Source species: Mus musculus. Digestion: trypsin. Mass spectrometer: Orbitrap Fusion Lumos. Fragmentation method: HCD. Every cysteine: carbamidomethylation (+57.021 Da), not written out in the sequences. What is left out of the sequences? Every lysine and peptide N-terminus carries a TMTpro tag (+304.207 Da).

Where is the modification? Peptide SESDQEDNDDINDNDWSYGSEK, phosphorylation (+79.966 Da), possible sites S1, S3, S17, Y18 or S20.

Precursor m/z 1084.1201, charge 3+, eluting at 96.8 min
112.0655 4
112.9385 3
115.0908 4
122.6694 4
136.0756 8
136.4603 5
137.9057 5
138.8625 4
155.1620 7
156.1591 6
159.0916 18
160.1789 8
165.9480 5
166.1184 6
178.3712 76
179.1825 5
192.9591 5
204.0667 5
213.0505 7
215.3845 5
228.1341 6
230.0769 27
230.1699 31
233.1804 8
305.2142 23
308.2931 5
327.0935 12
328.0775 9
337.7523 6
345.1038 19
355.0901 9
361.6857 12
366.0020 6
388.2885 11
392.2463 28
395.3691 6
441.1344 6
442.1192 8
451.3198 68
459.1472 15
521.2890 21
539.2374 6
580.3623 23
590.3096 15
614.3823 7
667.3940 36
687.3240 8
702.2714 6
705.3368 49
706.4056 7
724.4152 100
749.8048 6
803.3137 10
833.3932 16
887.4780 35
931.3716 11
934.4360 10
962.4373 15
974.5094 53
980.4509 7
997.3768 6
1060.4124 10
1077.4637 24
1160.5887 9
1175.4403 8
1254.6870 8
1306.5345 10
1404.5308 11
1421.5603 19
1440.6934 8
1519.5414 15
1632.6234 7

b1 at 392.2463 and b2 at 521.2890 can be explained by S3 but not by S1. Putting the modification on S3 matches b5 at 931.3716, y6 at 974.5094 and b10 at 1519.5414; putting it on S17 does not. The site that agrees with y5 at 887.4780, y6 at 974.5094 and b10 at 1519.5414 is S3 and not Y18. The modified site is S3, giving SES(+79.97)DQEDNDDINDNDWSYGSEK.

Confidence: 99%
Peaks accounted for: 724.4152 -> y4, 451.3198 -> y1, 974.5094 -> y6, 705.3368 -> b4-H3PO4, 667.3940 -> y3, 887.4780 -> y5, 392.2463 -> b1, 230.0769 -> internal-DN, 1077.4637 -> b7-H3PO4, 305.2142 -> tag ion, 580.3623 -> y2, 521.2890 -> b2, 1421.5603 -> b10-H3PO4, 345.1038 -> internal-DND, 159.0916 -> W immonium, 833.3932 -> b5-H3PO4, 590.3096 -> b3-H3PO4, 459.1472 -> internal-NDND, 1519.5414 -> b10, 962.4373 -> b6-H3PO4, 931.3716 -> b5, 1306.5345 -> b9-H3PO4, 1060.4124 -> b6, 803.3137 -> b4, 1160.5887 -> y7, 1175.4403 -> b7, 136.0756 -> Y immonium, 706.4056 -> y4-H2O, 1632.6234 -> b11, 228.1341 -> internal-IN